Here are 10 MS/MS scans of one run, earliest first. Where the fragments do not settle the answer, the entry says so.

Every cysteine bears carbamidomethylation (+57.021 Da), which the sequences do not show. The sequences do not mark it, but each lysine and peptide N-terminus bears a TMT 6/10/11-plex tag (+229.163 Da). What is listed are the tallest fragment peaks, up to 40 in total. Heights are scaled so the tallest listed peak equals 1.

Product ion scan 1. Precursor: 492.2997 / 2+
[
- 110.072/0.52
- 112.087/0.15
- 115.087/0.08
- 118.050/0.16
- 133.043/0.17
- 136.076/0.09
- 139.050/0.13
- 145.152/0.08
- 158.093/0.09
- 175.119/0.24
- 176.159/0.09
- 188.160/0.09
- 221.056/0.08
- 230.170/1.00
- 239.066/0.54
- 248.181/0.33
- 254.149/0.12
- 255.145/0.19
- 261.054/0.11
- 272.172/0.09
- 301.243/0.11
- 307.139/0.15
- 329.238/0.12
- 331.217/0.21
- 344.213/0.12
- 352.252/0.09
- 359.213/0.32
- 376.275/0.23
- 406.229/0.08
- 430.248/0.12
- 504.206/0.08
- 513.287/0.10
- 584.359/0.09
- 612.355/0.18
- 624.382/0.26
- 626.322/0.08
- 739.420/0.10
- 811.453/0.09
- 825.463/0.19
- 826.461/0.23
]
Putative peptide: EPGVVPR with an M+1 precursor (0.98)
Modifications: only the fixed ones
Explained intensity: 42%
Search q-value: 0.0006
Neutral mass: 982.585 Da (M+1 peak)
Ions assigned: immonium R-17 112.087, y1-17 158.093, y1 175.119, intact tag 230.170, PGV internal 254.149, y2-17 255.145, y2 272.172, a1 331.217, b1 359.213, b3 513.287, a4 584.359, b4 612.355, y6 624.382

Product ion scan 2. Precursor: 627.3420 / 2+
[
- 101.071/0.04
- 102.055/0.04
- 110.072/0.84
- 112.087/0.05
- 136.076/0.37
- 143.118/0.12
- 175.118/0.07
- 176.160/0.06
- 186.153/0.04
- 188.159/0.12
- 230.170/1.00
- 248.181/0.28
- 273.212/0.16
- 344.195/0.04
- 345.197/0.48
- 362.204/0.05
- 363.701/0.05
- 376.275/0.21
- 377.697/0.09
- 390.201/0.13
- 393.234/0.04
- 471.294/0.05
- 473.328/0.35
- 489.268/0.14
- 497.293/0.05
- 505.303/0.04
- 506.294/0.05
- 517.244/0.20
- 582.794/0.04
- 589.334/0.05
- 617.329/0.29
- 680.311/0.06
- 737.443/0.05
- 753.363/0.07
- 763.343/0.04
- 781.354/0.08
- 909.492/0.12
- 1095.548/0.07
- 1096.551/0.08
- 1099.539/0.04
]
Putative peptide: N[Deamidated]GDYTPK (0.99)
Modifications: deamidation on N1
Error: -0.8 ppm
Explained intensity: 49%
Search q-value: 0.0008
Neutral mass: 1252.669 Da
Ions assigned: immonium Y 136.076, intact tag 230.170, b1 345.197, y1 376.275, y2 473.328, b3 517.244, b4 680.311, y4 737.443, a5 753.363, b5-18 763.343, b5 781.354, y6 909.492

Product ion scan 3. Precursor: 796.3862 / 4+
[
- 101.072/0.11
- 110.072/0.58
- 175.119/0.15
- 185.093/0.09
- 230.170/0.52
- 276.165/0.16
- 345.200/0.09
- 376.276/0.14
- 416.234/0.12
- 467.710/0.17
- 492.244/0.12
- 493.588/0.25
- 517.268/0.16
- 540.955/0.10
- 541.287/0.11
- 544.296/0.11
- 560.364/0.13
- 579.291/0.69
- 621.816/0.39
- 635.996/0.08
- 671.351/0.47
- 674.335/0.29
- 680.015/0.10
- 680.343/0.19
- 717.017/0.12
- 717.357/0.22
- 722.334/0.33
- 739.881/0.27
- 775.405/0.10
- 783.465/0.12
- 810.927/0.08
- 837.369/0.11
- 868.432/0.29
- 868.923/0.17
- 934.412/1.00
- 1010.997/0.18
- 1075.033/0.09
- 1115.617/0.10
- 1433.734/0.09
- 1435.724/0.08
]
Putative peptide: GQEGVQREEVHAADLGDQVPDTESETR with an M+1 precursor (0.98)
Modifications: only the fixed ones
Explained intensity: 84%
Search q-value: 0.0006
Neutral mass: 3181.516 Da (M+1 peak)
Ions assigned: immonium Q 101.072, immonium H 110.072, y1 175.119, intact tag 230.170, y2 276.165, y8^2 467.710, y4 492.244, b11^3 493.588, b12^3 517.268, b13^3 540.955, b13^3 isotope 541.287, b3 544.296, b14^3 579.291, b9^2 621.816, b16^3 635.996, b10^2 671.351, b17^3 674.335, b18^3 717.017, b18^3 isotope 717.357, y6 722.334, b11^2 739.881, b12^2 775.405, b13^2 810.927, y7 837.369, b14^2 868.432, y8 934.412, b17^2 1010.997, b18^2 1075.033

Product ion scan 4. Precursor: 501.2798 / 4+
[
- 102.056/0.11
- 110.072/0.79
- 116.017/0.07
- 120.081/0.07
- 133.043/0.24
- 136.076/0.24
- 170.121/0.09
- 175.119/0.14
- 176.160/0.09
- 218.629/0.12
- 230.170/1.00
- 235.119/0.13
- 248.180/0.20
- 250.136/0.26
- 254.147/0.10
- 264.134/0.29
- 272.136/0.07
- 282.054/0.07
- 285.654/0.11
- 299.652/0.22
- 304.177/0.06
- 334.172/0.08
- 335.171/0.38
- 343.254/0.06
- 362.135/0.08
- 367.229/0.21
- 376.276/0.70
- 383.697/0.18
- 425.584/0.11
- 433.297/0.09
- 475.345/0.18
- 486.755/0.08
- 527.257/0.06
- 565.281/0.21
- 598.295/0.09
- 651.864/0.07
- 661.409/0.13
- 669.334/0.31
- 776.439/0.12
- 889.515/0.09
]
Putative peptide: HCAAPPHLLN[Deamidated]GEVK (0.99)
Modifications: deamidation on N10
Error: +1.5 ppm
Explained intensity: 69%
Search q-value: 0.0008
Neutral mass: 2001.090 Da
Ions assigned: immonium E 102.056, immonium H 110.072, immonium C(cam) 133.043, intact tag 230.170, PH internal 235.119, b2^2 264.134, b3^2 299.652, b7^3 334.172, b4^2 335.171, b1 367.229, y1 376.276, b5^2 383.697, y2 475.345, b2 527.257, b3 598.295, y4 661.409, b4 669.334, y5 776.439, y6 889.515

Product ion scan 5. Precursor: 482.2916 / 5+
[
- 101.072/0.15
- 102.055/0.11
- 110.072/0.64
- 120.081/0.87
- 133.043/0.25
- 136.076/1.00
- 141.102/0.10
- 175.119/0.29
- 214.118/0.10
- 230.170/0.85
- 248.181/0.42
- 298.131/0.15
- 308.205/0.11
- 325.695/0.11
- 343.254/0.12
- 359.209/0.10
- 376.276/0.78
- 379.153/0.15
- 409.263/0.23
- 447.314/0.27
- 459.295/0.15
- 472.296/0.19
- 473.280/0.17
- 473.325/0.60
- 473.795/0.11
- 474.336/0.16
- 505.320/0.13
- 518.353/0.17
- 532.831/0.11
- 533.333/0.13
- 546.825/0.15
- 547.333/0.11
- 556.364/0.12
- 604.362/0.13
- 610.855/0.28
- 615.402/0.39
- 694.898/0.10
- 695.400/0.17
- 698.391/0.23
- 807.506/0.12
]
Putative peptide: KTEQFQVSVNVAPAAK with an M+3 precursor (0.90)
Modifications: only the fixed ones
Explained intensity: 44%
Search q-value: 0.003
Neutral mass: 2406.422 Da (M+3 peak)
Ions assigned: immonium Q 101.072, immonium E 102.055, immonium F 120.081, intact tag 230.170, y4^2 308.205, y1 376.276, b3^2 409.263, y2 447.314, y3 518.353, b5^2 546.825, b6^2 610.855, y4 615.402, b8-18^2 694.898, b8-17^2 695.400

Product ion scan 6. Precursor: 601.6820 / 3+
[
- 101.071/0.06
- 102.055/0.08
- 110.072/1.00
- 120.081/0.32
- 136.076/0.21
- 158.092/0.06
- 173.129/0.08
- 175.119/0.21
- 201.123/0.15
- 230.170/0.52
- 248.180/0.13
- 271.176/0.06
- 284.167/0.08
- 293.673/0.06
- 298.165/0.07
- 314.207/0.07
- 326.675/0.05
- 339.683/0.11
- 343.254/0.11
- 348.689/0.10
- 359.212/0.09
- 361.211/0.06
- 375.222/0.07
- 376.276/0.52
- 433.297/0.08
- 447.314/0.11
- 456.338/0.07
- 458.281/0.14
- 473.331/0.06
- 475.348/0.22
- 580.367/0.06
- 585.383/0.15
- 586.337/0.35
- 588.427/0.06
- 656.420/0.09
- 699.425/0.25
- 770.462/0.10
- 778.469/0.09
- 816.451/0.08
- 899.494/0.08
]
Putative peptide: MPHTVEVPTFGK with an M+2 precursor (0.90)
Modifications: only the fixed ones
Explained intensity: 48%
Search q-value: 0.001
Neutral mass: 1802.024 Da (M+2 peak)
Ions assigned: immonium E 102.055, immonium H 110.072, immonium F 120.081, intact tag 230.170, b3^2 298.165, b4-18^2 339.683, b4^2 348.689, b1 361.211, y1 376.276, y2 433.297, y3 580.367, y5 778.469

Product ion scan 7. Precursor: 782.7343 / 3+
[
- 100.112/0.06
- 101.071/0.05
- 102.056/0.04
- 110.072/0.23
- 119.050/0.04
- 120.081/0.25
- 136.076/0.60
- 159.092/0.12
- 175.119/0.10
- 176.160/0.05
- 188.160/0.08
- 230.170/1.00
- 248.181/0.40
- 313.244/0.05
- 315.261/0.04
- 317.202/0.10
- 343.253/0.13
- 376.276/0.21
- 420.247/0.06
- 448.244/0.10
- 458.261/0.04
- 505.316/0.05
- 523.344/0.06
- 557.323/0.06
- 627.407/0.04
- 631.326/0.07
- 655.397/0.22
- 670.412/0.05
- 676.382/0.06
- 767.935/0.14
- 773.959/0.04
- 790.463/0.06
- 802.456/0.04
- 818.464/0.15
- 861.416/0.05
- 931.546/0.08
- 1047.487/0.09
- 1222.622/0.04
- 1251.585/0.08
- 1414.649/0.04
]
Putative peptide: LPSQYLYGFGETEHTAFR with an M+1 precursor (0.75); else LPSQYIYGFGETEHTAFR with an M+1 precursor (0.20)
Mass alone cannot separate the I and L versions.
Neutral mass: 2345.181 Da (M+1 peak)
Ions assigned for the leading candidate: immonium Q 101.071, immonium E 102.056, immonium H 110.072, immonium F 120.081, immonium Y 136.076, y1 175.119, intact tag 230.170, a1 315.261, b1 343.253, a4 627.407, y5 631.326, b4 655.397, a5 790.463, b5 818.464, y7 861.416, b6 931.546, y9 1047.487, y11 1251.585, y12 1414.649

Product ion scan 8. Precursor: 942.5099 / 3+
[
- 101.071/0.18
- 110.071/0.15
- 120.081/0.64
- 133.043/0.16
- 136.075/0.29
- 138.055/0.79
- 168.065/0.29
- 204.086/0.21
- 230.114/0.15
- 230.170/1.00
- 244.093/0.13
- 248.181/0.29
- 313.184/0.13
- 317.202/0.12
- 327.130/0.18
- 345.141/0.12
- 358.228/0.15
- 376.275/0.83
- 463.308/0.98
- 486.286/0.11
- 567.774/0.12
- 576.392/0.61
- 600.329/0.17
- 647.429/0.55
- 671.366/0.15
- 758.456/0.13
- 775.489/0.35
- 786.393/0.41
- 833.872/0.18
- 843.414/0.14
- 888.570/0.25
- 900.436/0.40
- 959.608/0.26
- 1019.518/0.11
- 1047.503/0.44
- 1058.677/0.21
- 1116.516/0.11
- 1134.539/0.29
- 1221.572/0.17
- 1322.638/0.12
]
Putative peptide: QQNAN[Deamidated]GGFSSTQDTVVALQALSK with an M+2 precursor (0.90)
Modifications: deamidation on N5
Explained intensity: 75%
Neutral mass: 2824.508 Da (M+2 peak)
Ions assigned: immonium Q 101.071, immonium F 120.081, TQ internal 230.114, intact tag 230.170, QD internal 244.093, TQD-18 internal 327.130, TQD internal 345.141, b1 358.228, y1 376.275, y2 463.308, b2 486.286, y3 576.392, b3 600.329, y4 647.429, b4 671.366, y5-17 758.456, y5 775.489, b5 786.393, b6 843.414, y6 888.570, b7 900.436, y7 959.608, b8 1047.503, y8 1058.677, b9 1134.539, b10 1221.572

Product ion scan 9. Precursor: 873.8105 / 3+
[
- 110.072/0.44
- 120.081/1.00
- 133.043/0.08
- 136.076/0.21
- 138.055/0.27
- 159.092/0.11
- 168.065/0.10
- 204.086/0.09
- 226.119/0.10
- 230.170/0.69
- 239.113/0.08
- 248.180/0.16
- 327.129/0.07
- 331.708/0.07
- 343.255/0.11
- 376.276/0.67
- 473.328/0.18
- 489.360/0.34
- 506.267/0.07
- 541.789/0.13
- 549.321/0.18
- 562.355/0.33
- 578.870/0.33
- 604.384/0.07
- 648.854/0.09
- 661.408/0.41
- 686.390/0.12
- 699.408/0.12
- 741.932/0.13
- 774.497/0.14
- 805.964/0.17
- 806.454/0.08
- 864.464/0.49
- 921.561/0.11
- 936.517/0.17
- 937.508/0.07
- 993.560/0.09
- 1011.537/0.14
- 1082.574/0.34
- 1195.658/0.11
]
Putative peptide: TAFISDFAITADGSAFIGDIK with an M+1 precursor (0.99)
Modifications: only the fixed ones
Explained intensity: 54%
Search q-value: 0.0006
Neutral mass: 2618.410 Da (M+1 peak)
Ions assigned: immonium F 120.081, intact tag 230.170, y1 376.276, y2 489.360, b3 549.321, y3 604.384, y4 661.408, y5 774.497, b6 864.464, y6 921.561, b7 1011.537, b8 1082.574, b9 1195.658

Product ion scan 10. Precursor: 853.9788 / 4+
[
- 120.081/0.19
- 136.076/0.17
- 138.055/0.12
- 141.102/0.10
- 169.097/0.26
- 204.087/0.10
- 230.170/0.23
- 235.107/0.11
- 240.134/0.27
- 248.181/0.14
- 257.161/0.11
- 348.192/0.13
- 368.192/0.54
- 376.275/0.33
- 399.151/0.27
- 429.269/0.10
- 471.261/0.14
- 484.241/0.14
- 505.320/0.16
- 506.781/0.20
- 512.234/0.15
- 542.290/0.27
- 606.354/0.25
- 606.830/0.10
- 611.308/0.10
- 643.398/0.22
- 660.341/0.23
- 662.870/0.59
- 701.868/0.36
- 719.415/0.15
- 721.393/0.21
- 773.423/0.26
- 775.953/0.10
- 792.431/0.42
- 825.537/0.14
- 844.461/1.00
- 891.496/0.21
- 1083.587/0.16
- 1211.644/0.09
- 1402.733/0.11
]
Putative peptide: VESDIAPAAQLLIYAILPN[Deamidated]GEIVADTEK (0.85)
Modifications: deamidation on N19
Error: +1.9 ppm
Explained intensity: 66%
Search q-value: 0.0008
Neutral mass: 3411.886 Da
Ions assigned: immonium Y 136.076, AP-28 internal 141.102, AP internal 169.097, intact tag 230.170, YA internal 235.107, APA internal 240.134, IYA internal 348.192, PAAQ internal 368.192, y1 376.275, PN[Deamidated]GE internal 399.151, y2 505.320, PN[Deamidated]GEI internal 512.234, PN[Deamidated]GEIV internal 611.308, b4 660.341, y11^2 701.868, y4 721.393, b5 773.423, y5 792.431, b6 844.461, y6 891.496, b9 1083.587, b10 1211.644, y11 1402.733

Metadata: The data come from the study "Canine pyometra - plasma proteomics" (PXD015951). Biological source: Canis lupus familiaris. Recorded for this sample: material: blood plasma. The peptides come from proteins digested with trypsin. The instrument in this experiment was Q Exactive Plus.